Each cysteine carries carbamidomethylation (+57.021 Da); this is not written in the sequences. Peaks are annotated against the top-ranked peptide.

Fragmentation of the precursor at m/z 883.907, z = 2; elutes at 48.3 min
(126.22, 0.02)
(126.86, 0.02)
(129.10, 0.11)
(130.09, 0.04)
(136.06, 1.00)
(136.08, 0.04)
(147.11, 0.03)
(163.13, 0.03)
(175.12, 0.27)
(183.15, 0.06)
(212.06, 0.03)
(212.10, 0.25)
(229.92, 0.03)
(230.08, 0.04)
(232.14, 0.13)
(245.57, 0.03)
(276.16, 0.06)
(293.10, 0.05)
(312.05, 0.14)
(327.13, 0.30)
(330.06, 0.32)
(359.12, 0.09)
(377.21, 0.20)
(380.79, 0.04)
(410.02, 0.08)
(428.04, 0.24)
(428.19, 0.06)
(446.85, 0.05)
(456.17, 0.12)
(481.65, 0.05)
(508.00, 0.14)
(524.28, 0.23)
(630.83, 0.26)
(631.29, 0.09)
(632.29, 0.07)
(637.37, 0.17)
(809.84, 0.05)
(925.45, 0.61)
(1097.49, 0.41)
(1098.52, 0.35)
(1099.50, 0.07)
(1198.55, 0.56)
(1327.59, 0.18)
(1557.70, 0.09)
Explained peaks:
- 175.12: y1
- 276.16: y2
- 377.21: y3
- 524.28: y4
- 637.37: y5
- 925.45: y7
- 1097.49: y9
- 1198.55: y10
- 1327.59: y11
- 183.15: a2
- 327.13: int(PND)
- 359.12: int(NDE)
- 456.17: int(PNDE)
First choice: LPNDETGDCQLFTTR [99%]
Molecular formula: C73H115N21O28S | Calculated mass: 1765.7941 Da | Matched intensity: 45% | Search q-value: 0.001 | Observed mass: 1765.799 Da

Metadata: Proteins were cut into peptides with trypsin.